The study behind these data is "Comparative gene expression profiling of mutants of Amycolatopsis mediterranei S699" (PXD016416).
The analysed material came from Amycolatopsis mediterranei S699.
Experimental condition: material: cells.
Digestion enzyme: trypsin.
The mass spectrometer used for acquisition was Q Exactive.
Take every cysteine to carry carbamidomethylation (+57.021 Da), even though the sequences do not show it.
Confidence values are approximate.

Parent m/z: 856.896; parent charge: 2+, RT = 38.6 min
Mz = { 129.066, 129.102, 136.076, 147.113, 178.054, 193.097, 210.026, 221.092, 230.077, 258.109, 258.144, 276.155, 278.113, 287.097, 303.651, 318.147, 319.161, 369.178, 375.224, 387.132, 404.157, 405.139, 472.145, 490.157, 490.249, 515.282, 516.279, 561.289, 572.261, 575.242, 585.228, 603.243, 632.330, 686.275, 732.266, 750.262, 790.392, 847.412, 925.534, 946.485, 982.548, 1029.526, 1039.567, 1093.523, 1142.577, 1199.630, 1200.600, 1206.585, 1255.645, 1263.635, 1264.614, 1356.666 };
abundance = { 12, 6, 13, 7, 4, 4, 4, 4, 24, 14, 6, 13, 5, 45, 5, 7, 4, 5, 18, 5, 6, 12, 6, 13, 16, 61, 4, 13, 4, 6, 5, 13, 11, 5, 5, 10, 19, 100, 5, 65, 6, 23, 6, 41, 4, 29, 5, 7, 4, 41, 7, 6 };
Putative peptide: DNGYGLM[Oxidation]VGGTAADVEK [almost certain, 99%]
Mods: oxidation on M7; Molecular formula: C71H113N19O28S; Calculated monoisotopic mass: 1711.7723 Da; Intensity explained: 71%; Source protein: 6-phosphogluconate dehydrogenase-like protein (RAM_00015, A0A9R0NQ06); Position in protein: 119-135; Taxon: Amycolatopsis mediterranei
Explained peaks:
y1-H2O: 129.102
immonium Y: 136.076
y1: 147.113
internal GY-CO: 193.097
internal GY: 221.092
b2: 230.077
y2-H2O: 258.144
y2: 276.155
internal GYG: 278.113
b3: 287.097
internal GLM[Oxidation]: 318.147
y3: 375.224
b5-NH3: 490.157
y4: 490.249
y5: 561.289
b6-NH3: 603.243
y6: 632.330
y8: 790.392
y9: 847.412
y10: 946.485
y11-CH4SO: 1029.526
y11: 1093.523
y13-CH4SO: 1199.630
y12: 1206.585
y13: 1263.635
Another precursor seems to contribute: GAEVTDTGGPITVPVGDK, charge 2, m/z 856.94; its peaks: b2 129.066, b3 258.109, y3 319.161, y5 515.282, y9 925.534, y10 982.548, y13 1255.645